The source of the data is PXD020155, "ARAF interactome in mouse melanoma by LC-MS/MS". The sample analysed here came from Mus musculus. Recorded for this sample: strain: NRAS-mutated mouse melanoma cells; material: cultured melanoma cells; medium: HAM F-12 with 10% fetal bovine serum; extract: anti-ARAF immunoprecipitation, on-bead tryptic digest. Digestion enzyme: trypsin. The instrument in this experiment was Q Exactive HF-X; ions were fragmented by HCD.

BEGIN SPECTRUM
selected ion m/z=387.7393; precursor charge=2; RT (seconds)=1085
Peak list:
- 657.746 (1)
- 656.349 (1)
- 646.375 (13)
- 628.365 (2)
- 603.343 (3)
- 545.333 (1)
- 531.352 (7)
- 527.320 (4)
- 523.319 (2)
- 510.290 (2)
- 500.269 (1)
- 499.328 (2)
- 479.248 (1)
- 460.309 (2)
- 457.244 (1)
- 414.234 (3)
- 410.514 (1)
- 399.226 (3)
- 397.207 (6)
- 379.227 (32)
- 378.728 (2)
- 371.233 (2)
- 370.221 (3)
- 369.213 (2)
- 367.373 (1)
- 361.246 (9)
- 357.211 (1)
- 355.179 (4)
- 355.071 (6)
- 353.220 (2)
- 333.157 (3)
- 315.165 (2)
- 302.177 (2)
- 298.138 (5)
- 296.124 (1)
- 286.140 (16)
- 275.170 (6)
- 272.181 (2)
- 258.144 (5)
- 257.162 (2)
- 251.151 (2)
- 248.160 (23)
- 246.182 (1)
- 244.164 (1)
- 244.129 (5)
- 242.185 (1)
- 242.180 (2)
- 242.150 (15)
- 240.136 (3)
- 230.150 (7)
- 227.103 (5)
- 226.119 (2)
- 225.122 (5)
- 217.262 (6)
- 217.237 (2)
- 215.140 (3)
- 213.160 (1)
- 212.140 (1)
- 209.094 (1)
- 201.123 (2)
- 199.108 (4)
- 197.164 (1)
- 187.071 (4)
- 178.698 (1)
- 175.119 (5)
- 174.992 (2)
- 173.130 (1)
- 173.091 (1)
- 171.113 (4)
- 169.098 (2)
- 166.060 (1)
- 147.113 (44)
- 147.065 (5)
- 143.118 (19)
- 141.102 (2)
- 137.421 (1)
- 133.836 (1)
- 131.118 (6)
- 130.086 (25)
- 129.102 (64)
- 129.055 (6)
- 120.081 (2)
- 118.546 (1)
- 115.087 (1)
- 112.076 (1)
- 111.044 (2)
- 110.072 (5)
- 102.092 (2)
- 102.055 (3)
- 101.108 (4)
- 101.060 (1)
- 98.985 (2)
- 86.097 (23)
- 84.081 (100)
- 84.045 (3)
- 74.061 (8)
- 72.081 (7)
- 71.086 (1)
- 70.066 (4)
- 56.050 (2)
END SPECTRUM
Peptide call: KDAVLTK
Confidence in the match: confident, 99%
Elemental formula: C34H63N9O11
Error: -0.8 ppm
Bonds covered: 6 of 6
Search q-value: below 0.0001
Order taken from the database: none
Fragment ions: immonium V (72.081) | immonium T (74.061) | immonium K-17 (84.081) | immonium L/I (86.097) | a(1) (101.108) | y(1)-18 (129.102) | y(1)-17 (130.086) | y(1) (147.113) | b(4)-17^2 (199.108) | b(2)-18 (226.119) | b(2)-17 (227.103) | y(2)-18 (230.150) | b(2) (244.129) | y(2) (248.160) | internal DAV (286.140) | b(3)-17 (298.138) | b(3) (315.165) | y(3) (361.246) | precursor-18^2 (378.728) | precursor-17^2 (379.227) | b(4)-17 (397.207) | internal DAVL (399.226) | b(4) (414.234) | y(4) (460.309) | b(5)-17 (510.290) | b(5) (527.320) | y(5) (531.352) | b(6) (628.365) | y(6) (646.375)